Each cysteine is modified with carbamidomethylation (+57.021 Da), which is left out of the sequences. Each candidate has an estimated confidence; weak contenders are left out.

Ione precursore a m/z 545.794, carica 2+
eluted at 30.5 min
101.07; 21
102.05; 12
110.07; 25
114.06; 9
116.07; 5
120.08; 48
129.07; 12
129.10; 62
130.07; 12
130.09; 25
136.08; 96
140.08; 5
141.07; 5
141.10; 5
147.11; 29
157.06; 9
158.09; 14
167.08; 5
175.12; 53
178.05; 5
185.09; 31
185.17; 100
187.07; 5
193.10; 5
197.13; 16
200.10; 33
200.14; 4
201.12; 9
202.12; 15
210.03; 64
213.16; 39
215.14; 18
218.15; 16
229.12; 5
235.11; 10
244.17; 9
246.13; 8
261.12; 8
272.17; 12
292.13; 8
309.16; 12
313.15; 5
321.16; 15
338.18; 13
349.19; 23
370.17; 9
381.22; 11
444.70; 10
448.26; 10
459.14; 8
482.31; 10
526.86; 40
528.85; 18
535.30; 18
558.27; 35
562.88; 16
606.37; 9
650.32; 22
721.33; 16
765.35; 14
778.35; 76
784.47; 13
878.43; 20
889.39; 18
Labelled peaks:
y1-18	129.10
y1-17	130.09
y1	147.11
a2	185.17
y2-18	200.14
y2-17	201.12
b2	213.16
y2	218.15
y3	349.19
y4	448.26
y5	535.30
y6	650.32
y7	765.35
y8	878.43
Best hit: IVLDN(deam)SVMAK 99%
PTMs: deamidation on N5
Monoisotopic mass: 1089.5740 Da
Bond coverage: 8 of 9
Residues the ladder does not order: I1-V2

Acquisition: organism=Homo sapiens. Sample conditions: material: ejaculated spermatozoa. Protease for the digest: trypsin. Fragmented by HCD.